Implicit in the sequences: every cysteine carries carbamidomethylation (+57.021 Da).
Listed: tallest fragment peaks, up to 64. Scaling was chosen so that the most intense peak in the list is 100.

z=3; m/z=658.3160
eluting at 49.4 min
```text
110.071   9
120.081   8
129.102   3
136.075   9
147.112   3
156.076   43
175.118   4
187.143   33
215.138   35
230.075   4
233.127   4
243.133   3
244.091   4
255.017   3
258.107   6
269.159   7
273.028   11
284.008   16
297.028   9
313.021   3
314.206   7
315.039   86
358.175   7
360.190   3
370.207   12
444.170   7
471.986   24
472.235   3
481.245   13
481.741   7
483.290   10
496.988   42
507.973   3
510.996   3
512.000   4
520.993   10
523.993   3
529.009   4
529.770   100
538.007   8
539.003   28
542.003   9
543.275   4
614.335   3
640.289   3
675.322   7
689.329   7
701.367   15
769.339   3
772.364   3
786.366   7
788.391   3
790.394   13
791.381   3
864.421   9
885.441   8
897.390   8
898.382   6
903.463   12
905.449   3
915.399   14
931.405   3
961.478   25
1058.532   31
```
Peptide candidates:
* TLVDNDQEPPYSMITLH 99%
Bond coverage: 13 of 16
Species: Homo sapiens
Neutral mass: 1971.926 Da
Order not shown by the fragments: T1-L2, D4-N5, D6-Q7
Fragment ions: 110.071 -> immonium H, 136.075 -> immonium Y, 156.076 -> y1+, 187.143 -> a2+, 215.138 -> b2+, 230.075 -> int DN, 244.091 -> int DQ, 258.107 -> int QE, 269.159 -> y2+, 314.206 -> b3+, 358.175 -> int PPY, 370.207 -> y3+, 444.170 -> int VDND, 472.235 -> y8-H2O++, 481.245 -> y8++, 483.290 -> y4+, 529.770 -> y9++, 543.275 -> b5+, 614.335 -> y5+, 640.289 -> b6-H2O+, 689.329 -> int PPYSMI, 701.367 -> y6+, 769.339 -> b7-NH3+, 786.366 -> b7+, 864.421 -> y7+, 897.390 -> b8-H2O+, 898.382 -> b8-NH3+, 915.399 -> b8+, 961.478 -> y8+, 1058.532 -> y9+

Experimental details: Material from Homo sapiens was analysed. Fragmentation: HCD.